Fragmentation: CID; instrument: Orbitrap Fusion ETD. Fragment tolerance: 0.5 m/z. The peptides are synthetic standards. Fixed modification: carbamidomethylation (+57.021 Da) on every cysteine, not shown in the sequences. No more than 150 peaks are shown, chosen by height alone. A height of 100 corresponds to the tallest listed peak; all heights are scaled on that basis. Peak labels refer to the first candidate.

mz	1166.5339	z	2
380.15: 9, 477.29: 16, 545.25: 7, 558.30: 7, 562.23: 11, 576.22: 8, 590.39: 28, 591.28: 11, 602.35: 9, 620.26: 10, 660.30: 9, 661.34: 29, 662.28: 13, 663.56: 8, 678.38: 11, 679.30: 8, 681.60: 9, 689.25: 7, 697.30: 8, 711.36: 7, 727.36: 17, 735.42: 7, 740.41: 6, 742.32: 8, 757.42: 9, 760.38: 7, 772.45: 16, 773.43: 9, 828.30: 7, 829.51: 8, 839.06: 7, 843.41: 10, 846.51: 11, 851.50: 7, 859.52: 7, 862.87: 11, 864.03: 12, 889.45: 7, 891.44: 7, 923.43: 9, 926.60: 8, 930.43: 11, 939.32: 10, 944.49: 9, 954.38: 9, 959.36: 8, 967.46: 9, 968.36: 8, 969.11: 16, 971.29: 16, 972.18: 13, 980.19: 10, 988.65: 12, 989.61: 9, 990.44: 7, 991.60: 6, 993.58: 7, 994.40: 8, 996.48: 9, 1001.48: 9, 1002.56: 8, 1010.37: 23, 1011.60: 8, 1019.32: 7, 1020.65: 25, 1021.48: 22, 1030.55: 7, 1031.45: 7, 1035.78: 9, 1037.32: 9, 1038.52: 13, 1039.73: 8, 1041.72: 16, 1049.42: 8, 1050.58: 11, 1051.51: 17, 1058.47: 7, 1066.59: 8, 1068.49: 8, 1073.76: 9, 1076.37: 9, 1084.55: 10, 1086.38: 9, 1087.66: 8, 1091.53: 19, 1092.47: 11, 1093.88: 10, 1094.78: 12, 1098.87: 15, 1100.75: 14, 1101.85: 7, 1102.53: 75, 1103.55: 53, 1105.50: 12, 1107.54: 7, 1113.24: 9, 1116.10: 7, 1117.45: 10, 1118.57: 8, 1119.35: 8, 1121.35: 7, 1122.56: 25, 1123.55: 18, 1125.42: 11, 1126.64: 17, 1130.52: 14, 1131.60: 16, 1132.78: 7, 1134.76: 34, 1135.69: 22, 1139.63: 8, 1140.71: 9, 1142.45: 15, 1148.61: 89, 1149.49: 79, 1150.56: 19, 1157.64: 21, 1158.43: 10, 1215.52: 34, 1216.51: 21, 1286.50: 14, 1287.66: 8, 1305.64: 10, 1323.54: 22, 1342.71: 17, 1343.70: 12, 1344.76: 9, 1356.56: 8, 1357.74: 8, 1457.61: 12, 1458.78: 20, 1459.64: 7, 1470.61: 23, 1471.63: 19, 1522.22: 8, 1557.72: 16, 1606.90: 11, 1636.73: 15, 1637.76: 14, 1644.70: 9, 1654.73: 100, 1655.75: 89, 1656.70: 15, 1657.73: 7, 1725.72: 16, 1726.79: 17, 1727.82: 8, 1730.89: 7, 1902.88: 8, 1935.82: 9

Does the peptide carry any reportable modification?
Nope.

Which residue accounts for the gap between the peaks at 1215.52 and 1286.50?
The spacing of 70.98 matches alanine (A), whose residue mass is 71.04.

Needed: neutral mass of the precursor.
The expression (m/z − 1.00728) × 2 evaluates to 2331.053 Da.

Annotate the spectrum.
y4 545.25, y5 602.35, y7 772.45, y8 843.41, y9 930.43, y12 1215.52, y13 1286.50, y15 1470.61, y16 1557.72, y17 1654.73, y18 1725.72, y20 1935.82, y23++ 1102.53, b7 678.38, b12 1117.45, b19 1730.89, b21 1902.88, y6-H2O 697.30, y14-NH3 1356.56, y17-H2O 1636.73, b4-NH3 380.15, b5-NH3 477.29, b6-NH3 590.39, b7-H2O 660.30, b7-NH3 661.34, b8-H2O 757.42, precursor-H2O++ 1157.64, b6-NH3 isotope 591.28, b7-NH3 isotope 662.28, y7 isotope 773.43, y12 isotope 1216.51, y13 isotope 1287.66, y14-NH3 isotope 1357.74, y17-H2O isotope 1637.76, y17 isotope 1655.75, y18 isotope 1726.79

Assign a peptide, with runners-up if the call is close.
1. QGPNPLAPSPSAPSTSAGLGDCNH [99%]

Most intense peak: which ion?
The annotation at m/z 1654.73 is y17, which stands for the last 17 residues (PSPSAPSTSAGLGDCNH), charge 1+.

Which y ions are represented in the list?
y4, y5, y7, y8, y9, y12, y13, y15, y16, y17, y18, y20 and y23.

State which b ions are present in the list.
b7, b12, b19 and b21.

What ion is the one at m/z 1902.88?
The peak at m/z 1902.88 is b21: the first 21 residues (QGPNPLAPSPSAPSTSAGLGD), charge 1+.